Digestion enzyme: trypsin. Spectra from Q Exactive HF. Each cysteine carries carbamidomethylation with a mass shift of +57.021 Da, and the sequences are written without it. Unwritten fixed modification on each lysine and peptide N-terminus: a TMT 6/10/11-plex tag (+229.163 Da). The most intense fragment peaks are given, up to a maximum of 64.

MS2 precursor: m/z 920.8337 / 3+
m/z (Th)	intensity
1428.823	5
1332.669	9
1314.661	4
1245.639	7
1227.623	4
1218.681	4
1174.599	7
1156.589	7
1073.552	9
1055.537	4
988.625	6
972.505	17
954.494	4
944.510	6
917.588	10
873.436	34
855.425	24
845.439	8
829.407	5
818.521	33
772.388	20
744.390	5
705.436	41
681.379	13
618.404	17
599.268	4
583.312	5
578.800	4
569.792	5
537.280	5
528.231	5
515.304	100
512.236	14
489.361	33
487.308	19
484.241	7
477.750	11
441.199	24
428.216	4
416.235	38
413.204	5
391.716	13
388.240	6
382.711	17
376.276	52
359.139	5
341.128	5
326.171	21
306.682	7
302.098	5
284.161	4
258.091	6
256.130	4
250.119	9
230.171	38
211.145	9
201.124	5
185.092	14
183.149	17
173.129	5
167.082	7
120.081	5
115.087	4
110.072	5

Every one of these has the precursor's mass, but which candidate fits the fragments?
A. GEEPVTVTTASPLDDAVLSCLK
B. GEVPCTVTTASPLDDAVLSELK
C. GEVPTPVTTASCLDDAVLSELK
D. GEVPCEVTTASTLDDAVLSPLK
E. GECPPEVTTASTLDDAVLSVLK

Best fit: B
Series b and y, matched ions: 3 for A, 18 for B, 10 for C, 5 for D and 3 for E.

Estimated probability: 0.99
Matched peaks: {"376.276": "y(1)+", "489.361": "y(2)+", "618.404": "y(3)+", "705.436": "y(4)+", "818.521": "y(5)+", "917.588": "y(6)+", "988.625": "y(7)+", "1218.681": "y(9)+", "1428.823": "y(11)+", "416.235": "b(2)+", "515.304": "b(3)+", "772.388": "b(5)+", "873.436": "b(6)+", "972.505": "b(7)+", "1073.552": "b(8)+", "1174.599": "b(9)+", "1245.639": "b(10)+", "1332.669": "b(11)+", "855.425": "b(6)-H2O+", "954.494": "b(7)-H2O+", "1055.537": "b(8)-H2O+", "1156.589": "b(9)-H2O+", "1227.623": "b(10)-H2O+", "1314.661": "b(11)-H2O+", "388.240": "a(2)+", "487.308": "a(3)+", "744.390": "a(5)+", "845.439": "a(6)+", "944.510": "a(7)+", "167.082": "internal SP-H2O", "173.129": "internal TV-CO", "183.149": "internal PL-CO", "185.092": "internal SP", "201.124": "internal TV", "211.145": "internal PL", "256.130": "internal ASP", "258.091": "internal PC", "302.098": "internal DDA", "326.171": "internal EVP", "341.128": "internal PCT-H2O", "359.139": "internal PCT", "413.204": "internal SPLD", "441.199": "internal PLDD", "512.236": "internal PLDDA", "230.171": "intact tag"}